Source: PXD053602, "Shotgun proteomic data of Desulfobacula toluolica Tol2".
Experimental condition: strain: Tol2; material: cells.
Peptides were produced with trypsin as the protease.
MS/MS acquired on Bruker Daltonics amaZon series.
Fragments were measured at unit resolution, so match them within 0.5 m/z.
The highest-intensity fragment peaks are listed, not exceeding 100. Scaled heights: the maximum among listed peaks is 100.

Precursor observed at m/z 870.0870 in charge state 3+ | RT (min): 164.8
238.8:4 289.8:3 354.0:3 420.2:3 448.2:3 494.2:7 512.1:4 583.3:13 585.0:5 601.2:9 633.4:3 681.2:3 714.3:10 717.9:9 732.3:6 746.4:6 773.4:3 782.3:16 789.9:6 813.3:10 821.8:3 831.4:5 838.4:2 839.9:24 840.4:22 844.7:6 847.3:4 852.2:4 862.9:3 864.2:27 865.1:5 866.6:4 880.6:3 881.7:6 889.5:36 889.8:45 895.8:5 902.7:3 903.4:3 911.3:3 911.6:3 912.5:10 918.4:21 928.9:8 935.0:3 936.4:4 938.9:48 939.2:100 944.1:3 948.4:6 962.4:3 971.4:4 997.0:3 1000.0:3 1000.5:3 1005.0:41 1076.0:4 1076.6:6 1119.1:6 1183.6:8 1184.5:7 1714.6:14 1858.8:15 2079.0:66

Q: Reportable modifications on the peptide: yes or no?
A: Modifications to report: none.

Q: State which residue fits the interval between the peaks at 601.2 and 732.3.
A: Here the gap is 131.1, a match for methionine (M) with its residue mass of 131.0.

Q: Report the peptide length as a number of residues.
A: A total of 25 residues.

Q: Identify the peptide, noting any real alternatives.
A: EIESAAMVVDEVAEAAVVPVSHDIK
Est. probability: 99%

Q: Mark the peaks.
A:
b3-H2O 354.0
y4-H2O 494.2
b6-H2O 583.3
b6 601.2
y6-NH3 681.2
b7-H2O 714.3
y14++ 717.9
b7 732.3
y22+++ 746.4
y15++ 782.3
b8-H2O 813.3
b8 831.4
y16++ 839.9
prec-H2O+++ 864.2
y17-H2O++ 880.6
y17++ 889.8
b9-H2O 912.5
y18++ 939.2
y19++ 1005.0
y22++ 1119.1
y23++ 1183.6
b17 1714.6
y18-H2O 1858.8
y20 2079.0

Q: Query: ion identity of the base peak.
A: The peak at m/z 939.2 is y18++: the last 18 residues (VVDEVAEAAVVPVSHDIK), charge 2+.

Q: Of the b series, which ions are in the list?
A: b6, b7, b8 and b17.

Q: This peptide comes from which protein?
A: Acetate--CoA ligase (acsA4, K0NKF8), residues 562 to 586.

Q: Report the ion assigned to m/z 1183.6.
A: At m/z 1183.6 the ion is y23++, which denotes the last 23 residues (ESAAMVVDEVAEAAVVPVSHDIK), charge 2+.